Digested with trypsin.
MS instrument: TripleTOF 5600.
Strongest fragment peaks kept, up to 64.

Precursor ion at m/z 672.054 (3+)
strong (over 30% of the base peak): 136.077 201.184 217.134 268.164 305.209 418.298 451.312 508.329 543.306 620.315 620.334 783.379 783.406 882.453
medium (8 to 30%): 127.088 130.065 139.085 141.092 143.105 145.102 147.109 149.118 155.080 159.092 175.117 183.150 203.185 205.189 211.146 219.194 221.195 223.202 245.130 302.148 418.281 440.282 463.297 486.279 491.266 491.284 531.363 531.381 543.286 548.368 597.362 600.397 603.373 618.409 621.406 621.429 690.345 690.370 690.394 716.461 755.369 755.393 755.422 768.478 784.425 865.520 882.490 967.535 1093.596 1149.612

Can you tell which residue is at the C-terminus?
K = lysine.

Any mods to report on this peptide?
Yes, namely an iTRAQ 8-plex tag on the N-terminus and an iTRAQ 8-plex tag on K12.

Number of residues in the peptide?
Length: 12 residues.

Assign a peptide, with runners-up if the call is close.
{"(itraq8)-WEYVPLGPFLGK(itraq8)": "99%"}

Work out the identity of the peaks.
451.31 is y1, 508.33 is y2, 621.43 is y3, 768.48 is y4, 865.52 is y5, 491.28 is b1, 620.33 is b2, 783.41 is b3, 882.45 is b4, 1149.61 is b7, 463.30 is a1, 755.39 is a3, 268.16 is int PLG, 302.15 is int GPF, 136.08 is imm Y, 159.09 is imm W, 305.21 is intact tag

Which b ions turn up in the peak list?
b1, b2, b3, b4 and b7.

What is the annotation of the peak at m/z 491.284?
mz=491.284; ion=b1; description=the first residue (W), charge 1+

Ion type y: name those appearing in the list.
y1, y2, y3, y4 and y5.

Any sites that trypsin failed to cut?
Zero missed sites.